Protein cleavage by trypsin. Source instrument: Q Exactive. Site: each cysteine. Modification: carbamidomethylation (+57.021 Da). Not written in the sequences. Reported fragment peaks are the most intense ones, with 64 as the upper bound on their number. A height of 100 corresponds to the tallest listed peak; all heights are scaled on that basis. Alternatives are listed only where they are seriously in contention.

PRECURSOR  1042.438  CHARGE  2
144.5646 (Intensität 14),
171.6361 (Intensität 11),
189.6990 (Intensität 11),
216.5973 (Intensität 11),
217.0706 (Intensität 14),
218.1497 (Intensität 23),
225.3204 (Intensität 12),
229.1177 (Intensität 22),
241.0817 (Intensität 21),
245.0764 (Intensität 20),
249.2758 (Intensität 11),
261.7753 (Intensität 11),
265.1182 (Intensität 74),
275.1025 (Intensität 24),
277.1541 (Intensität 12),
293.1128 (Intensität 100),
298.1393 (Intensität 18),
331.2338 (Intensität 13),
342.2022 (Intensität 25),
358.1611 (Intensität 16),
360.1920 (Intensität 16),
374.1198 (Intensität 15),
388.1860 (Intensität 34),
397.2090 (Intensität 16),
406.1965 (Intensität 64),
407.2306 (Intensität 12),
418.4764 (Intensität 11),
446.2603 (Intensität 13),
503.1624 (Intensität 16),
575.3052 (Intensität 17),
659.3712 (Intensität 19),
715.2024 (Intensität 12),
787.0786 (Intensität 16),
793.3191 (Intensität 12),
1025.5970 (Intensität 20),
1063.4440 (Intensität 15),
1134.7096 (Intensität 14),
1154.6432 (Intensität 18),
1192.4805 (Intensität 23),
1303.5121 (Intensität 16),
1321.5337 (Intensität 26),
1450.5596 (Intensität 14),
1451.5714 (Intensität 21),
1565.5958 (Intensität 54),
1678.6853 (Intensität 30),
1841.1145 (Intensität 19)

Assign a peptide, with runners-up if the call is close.
EYLLDEEEDDEEEDLAK, high, 99%

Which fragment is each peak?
{"293.1128": "b2", "265.1182": "a2", "406.1965": "b3", "1565.5958": "y13", "388.1860": "b3-H2O", "1678.6853": "y14", "1321.5337": "y11", "342.2022": "int. LLD", "275.1025": "b2-H2O", "1192.4805": "y10", "218.1497": "y2", "229.1177": "int. LD", "1451.5714": "y12 13C", "245.0764": "int. DE", "575.3052": "y5", "358.1611": "int. LDE", "1303.5121": "y11-H2O", "503.1624": "int. DEEE", "1063.4440": "y9", "374.1198": "int. DEE", "1450.5596": "y12", "446.2603": "y4", "331.2338": "y3", "277.1541": "int. YL"}

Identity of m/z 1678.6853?
m/z 1678.6853 is labelled y14, which refers to the last 14 residues (LDEEEDDEEEDLAK), charge 1+.

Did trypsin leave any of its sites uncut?
There are none.